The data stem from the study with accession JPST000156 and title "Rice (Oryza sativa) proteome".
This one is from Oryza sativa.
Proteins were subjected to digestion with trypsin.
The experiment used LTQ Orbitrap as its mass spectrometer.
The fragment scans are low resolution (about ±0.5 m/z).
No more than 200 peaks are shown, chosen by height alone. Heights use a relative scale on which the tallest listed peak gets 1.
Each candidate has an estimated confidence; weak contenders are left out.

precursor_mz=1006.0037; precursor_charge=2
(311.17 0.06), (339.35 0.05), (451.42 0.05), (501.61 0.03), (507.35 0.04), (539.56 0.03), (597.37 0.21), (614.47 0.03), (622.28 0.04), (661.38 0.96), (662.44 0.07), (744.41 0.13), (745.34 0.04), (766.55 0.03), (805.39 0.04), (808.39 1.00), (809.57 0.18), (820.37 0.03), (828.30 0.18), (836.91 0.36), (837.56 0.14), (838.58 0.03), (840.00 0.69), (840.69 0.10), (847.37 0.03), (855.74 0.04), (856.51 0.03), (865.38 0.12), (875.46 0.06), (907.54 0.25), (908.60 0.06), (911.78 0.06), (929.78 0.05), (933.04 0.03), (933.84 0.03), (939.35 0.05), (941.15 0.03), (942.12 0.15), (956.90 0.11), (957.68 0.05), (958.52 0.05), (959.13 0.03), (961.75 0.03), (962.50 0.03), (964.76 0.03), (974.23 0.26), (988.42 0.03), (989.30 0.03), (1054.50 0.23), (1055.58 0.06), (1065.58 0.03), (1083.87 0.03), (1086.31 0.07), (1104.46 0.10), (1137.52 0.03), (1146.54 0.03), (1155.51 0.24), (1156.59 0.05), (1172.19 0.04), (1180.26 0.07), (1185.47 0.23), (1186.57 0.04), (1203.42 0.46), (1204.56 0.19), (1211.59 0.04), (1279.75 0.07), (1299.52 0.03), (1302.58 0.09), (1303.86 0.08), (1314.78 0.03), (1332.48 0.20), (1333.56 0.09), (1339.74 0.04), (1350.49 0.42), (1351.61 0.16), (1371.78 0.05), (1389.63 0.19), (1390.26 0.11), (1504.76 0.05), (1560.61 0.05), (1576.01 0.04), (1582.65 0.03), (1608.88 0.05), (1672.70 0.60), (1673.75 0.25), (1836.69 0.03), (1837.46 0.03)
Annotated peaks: y6 808.39, y5 661.38, y14 1672.70, b12 1203.42, b13 1350.49, y14^2+ 836.91, y7 907.54, y14 isotope 1673.75, y9 1155.51, b12-H2O 1185.47, y8 1054.50, b13-H2O 1332.48, b12 isotope 1204.56, y11 1389.63, y6 isotope 809.57, b13 isotope 1351.61, y16^2+ 942.12, b11 1104.46, b13-H2O isotope 1333.56, y10 1302.58, y5 isotope 662.44, y8 isotope 1055.58, a4 311.17, y7 isotope 908.60, y9 isotope 1156.59, b10-H2O 939.35, y12 1504.76, b15 1560.61, b7 622.28, b6 507.35, b12-H2O isotope 1186.57, b17 1836.69, y9-H2O 1137.52
Matches:
1. AGPLPADSFTFVFPIM[Oxidation]ER	99%
Chemical formula: C94H139N21O26S
Error: +0.4 ppm
Explained intensity: 65%
Bonds covered: 12 of 17
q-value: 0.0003
Protein match: TOG domain-containing protein (OsJ_12383, B9FB88)
Residues: 820-837
Stretches of unproven order: A1-G2, P3-L4, P5-A6, P14-I15, M16-E17